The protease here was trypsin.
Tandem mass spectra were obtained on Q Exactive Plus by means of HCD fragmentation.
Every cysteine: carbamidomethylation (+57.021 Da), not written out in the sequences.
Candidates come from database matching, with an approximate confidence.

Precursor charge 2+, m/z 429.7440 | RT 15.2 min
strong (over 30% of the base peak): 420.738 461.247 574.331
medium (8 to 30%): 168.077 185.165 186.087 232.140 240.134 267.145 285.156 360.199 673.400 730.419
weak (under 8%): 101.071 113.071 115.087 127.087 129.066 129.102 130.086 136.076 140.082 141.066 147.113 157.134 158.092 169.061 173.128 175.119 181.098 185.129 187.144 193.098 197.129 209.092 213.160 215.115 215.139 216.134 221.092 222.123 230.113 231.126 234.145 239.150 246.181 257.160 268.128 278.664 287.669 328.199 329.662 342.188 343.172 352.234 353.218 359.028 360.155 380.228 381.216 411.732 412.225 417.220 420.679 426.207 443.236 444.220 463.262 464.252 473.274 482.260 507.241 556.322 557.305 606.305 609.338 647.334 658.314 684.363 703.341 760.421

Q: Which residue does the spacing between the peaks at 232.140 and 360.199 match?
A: With a residue mass of 128.059, glutamine (Q) matches the gap of 128.059.

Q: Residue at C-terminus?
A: Arginine, written R.

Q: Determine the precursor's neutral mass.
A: Subtract 1.00728 from the m/z and multiply the result by 2: 857.473 Da.

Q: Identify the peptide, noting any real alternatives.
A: QGVITQGR (prob. 99%)

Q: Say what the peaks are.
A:
y1+ 175.119
y2+ 232.140
y3+ 360.199
y4+ 461.247
y4++ 231.126
y5+ 574.331
y5++ 287.669
y6+ 673.400
y7+ 730.419
b2+ 186.087
b3+ 285.156
b7+ 684.363
y2-NH3+ 215.115
y3-H2O+ 342.188
y3-NH3+ 343.172
y4-H2O+ 443.236
y4-NH3+ 444.220
y4-H2O++ 222.123
y5-H2O+ 556.322
y5-NH3+ 557.305
y5-H2O++ 278.664
y6-H2O++ 328.199
b2-H2O+ 168.077
b2-NH3+ 169.061
b3-H2O+ 267.145
b3-NH3+ 268.128
b4-H2O+ 380.228
b4-NH3+ 381.216
b5-NH3+ 482.260
b6-H2O+ 609.338
a1+ 101.071
a2+ 158.092
a3+ 257.160
parent-H2O++ 420.738
int. VI-CO 185.165
int. IT-CO 187.144
int. IT-H2O 197.129
int. VI 213.160
int. IT 215.139
int. TQ 230.113

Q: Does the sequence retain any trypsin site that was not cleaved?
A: Missed sites: 0.